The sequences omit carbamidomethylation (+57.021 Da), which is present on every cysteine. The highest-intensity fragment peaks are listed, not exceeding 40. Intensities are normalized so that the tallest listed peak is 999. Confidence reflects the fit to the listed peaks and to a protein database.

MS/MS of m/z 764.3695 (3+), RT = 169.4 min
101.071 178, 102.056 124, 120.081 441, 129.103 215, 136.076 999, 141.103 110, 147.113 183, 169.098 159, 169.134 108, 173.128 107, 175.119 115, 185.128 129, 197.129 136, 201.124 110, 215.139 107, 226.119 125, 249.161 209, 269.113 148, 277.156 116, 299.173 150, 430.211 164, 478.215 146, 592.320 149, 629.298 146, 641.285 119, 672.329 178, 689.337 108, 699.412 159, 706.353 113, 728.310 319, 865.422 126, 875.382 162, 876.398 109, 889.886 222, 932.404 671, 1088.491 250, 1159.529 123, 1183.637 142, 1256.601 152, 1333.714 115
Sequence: IANMLYLESPAGVGFSYSEDK (prob. 0.99)
Molecular formula: C103H155N23O34S | Theoretical neutral mass: 2290.0828 Da | Mass error: +1.7 ppm | Precursor neutral mass: 2290.087 Da | Order taken from the database: I1-A2, L5-Y6, L7-S9, G12-V13, S18-D20
Peak labels: 136.076 imm. Y; 932.404 y8; 120.081 imm. F; 728.310 y6; 1088.491 y10; 129.103 y1-18; 249.161 int(LY-28); 147.113 y1; 430.211 b4; 875.382 y7; 169.098 int(PA); 1256.601 y12; 299.173 b3; 478.215 y4; 185.128 b2; 226.119 int(PAG); 102.056 imm. E; 1159.529 y11; 641.285 y5; 277.156 int(LY); 706.353 b6; 141.103 int(PA-28); 689.337 b6-17

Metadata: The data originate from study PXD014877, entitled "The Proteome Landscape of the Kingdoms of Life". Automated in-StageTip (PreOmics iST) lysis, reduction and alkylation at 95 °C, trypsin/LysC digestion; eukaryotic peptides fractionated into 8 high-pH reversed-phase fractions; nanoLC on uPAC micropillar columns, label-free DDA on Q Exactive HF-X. The sample: organism: Gallus gallus; fraction: high-pH fraction 7. Digest: trypsin. Fragmentation technique: HCD.